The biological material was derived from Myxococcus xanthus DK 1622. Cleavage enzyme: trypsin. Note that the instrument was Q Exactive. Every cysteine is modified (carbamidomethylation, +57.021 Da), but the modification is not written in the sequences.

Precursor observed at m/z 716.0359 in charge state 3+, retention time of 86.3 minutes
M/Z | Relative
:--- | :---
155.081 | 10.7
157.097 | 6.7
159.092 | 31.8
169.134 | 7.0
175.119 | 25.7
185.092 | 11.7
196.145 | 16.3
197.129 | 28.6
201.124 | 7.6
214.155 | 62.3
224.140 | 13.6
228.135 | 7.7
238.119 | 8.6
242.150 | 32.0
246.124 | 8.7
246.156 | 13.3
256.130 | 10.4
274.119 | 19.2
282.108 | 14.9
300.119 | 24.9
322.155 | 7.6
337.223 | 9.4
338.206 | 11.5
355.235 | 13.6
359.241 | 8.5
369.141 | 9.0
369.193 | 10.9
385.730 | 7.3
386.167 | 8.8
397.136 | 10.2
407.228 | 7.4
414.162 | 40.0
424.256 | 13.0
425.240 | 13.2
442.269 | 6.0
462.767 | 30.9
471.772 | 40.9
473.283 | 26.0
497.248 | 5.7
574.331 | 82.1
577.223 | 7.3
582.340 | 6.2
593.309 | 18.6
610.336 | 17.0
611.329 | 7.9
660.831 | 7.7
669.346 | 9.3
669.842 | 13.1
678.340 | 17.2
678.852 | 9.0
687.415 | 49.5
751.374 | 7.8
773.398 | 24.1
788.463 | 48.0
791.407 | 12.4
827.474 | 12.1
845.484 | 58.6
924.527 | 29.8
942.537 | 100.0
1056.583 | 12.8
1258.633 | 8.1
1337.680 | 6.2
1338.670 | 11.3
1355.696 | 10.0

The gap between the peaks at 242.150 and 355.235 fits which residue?
A difference of 113.085 is observed; it matches leucine or isoleucine (L/I), residue mass 113.084.

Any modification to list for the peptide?
No, none to report.

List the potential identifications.
QILSWYPSDNPGTLTNLAR (prob. 99%)

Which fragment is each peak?
m/z 942.54: y9
m/z 574.33: y5
m/z 214.16: a2
m/z 845.48: y8
m/z 687.42: y6
m/z 788.46: y7
m/z 471.77: y9^2+
m/z 414.16: internal PSDN
m/z 242.15: b2
m/z 159.09: immonium W
m/z 462.77: y9-H2O^2+
m/z 924.53: y9-H2O
m/z 473.28: y4
m/z 175.12: y1
m/z 300.12: internal PSD
m/z 773.40: b6-H2O
m/z 274.12: internal SW
m/z 610.34: b5-H2O
m/z 282.11: internal PSD-H2O
m/z 224.14: b2-H2O
m/z 355.24: b3
m/z 246.16: y2
m/z 425.24: b4-NH3
m/z 669.84: y13-NH3^2+
m/z 424.26: b4-H2O
m/z 1056.58: y10
m/z 791.41: b6
m/z 827.47: y8-H2O
m/z 185.09: internal PS
m/z 338.21: b3-NH3
m/z 1338.67: y13-NH3
m/z 155.08: internal PG
m/z 256.13: internal PGT
m/z 1355.70: y13
m/z 337.22: b3-H2O
m/z 669.35: y13-H2O^2+
m/z 246.12: internal SW-CO
m/z 238.12: internal PGT-H2O
m/z 359.24: y3
m/z 1258.63: y12
m/z 751.37: y14-NH3^2+
m/z 228.14: internal NL
m/z 201.12: internal LS
m/z 385.73: y7-H2O^2+
m/z 157.10: internal PS-CO
m/z 1337.68: y13-H2O
m/z 442.27: b4

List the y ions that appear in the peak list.
y1, y2, y3, y4, y5, y6, y7, y8, y9, y10, y12 and y13.